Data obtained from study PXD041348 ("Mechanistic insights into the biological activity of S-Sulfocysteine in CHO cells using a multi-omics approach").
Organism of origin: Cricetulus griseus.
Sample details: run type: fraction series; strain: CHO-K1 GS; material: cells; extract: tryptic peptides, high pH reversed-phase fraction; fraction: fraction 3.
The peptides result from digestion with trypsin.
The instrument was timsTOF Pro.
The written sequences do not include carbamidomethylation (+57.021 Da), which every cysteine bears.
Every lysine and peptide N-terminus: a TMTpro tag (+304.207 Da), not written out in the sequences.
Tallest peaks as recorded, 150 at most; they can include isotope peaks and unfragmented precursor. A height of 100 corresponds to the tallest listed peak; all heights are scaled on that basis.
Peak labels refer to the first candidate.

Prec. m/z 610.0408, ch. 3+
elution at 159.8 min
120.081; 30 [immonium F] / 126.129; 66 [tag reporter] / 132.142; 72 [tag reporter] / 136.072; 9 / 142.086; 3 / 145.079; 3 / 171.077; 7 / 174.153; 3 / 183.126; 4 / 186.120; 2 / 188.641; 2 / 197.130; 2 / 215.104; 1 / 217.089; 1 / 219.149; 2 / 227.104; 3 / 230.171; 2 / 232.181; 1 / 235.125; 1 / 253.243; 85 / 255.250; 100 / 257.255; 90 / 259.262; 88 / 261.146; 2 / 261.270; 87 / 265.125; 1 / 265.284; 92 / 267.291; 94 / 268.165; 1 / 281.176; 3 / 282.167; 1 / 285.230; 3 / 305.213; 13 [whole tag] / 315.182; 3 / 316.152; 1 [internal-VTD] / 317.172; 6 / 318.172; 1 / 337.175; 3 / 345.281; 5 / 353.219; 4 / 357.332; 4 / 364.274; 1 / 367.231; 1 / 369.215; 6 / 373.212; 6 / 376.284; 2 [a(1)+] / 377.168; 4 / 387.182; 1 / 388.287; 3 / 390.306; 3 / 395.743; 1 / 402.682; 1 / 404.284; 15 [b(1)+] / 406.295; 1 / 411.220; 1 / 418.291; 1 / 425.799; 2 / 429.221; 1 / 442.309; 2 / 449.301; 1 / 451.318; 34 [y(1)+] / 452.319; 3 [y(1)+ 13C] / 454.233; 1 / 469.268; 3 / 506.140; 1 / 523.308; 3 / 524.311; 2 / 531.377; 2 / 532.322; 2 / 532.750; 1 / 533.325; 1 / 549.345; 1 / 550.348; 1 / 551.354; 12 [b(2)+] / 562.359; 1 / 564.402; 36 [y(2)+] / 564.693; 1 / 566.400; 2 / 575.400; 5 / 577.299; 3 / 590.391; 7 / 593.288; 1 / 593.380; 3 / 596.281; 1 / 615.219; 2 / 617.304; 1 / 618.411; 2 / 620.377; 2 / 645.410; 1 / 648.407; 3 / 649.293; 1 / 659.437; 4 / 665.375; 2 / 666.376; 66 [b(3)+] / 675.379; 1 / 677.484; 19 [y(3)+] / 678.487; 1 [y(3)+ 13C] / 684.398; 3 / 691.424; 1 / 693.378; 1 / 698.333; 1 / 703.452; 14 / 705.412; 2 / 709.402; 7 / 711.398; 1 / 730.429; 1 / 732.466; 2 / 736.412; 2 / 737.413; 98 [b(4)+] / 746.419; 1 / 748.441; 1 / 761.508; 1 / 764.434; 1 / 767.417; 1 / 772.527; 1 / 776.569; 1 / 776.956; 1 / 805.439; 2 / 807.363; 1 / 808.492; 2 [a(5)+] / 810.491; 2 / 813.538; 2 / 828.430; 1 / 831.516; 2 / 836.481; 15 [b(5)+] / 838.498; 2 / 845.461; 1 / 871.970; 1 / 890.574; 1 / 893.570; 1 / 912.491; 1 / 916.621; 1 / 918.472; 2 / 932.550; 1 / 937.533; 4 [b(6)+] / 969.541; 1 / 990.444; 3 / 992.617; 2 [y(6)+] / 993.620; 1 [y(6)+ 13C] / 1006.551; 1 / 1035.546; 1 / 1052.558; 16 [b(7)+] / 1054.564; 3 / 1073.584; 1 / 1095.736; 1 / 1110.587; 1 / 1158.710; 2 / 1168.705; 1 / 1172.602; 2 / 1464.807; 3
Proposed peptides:
- VFDAVTDVIIK (prob. 99%)
Modified residues: only the fixed ones
Calculated monoisotopic mass: 1827.1003 Da
Explained intensity: 36%
Backbone bonds with an ion: 10 of 10
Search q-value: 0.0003
Neutral mass: 1827.101 Da
Peptide ends: one end was not made by the enzyme
Order taken from the database: none